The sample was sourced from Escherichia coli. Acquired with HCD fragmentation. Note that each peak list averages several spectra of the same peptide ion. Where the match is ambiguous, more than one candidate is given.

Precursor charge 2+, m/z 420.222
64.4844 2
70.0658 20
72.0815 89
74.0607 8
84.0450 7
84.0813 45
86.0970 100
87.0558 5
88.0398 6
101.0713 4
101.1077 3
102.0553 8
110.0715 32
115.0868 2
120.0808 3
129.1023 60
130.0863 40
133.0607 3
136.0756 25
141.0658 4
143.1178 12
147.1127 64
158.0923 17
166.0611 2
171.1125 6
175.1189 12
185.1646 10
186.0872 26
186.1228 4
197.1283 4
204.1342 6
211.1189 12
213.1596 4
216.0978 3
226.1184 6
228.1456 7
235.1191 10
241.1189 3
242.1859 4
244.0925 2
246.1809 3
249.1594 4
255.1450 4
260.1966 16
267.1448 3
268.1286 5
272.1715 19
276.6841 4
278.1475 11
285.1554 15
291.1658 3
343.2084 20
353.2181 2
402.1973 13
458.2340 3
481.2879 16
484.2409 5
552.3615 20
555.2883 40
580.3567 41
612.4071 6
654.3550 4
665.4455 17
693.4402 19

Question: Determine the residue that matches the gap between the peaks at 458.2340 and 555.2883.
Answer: Measured gap 97.0543 versus residue mass 97.0528: a match to proline (P).

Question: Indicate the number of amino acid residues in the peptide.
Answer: The peptide is 8 residues long.

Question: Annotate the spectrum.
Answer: y1 +R = 175.1189, y2 +P = 272.1715, y3 +A = 343.2084, y4 +D = 458.2340, y5 +P = 555.2883, y5++ = 278.1475, y6 +V = 654.3550, b2 +NA = 186.0872, b3 +V = 285.1554, y2-NH3 = 255.1450, b3-H2O = 267.1448, b3-NH3 = 268.1286, a1 = 87.0558, a2 = 158.0923, Imm-P = 70.0658, Imm-V = 72.0815, Imm-D = 88.0398

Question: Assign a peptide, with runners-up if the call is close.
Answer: NAVPDAPR (near certain)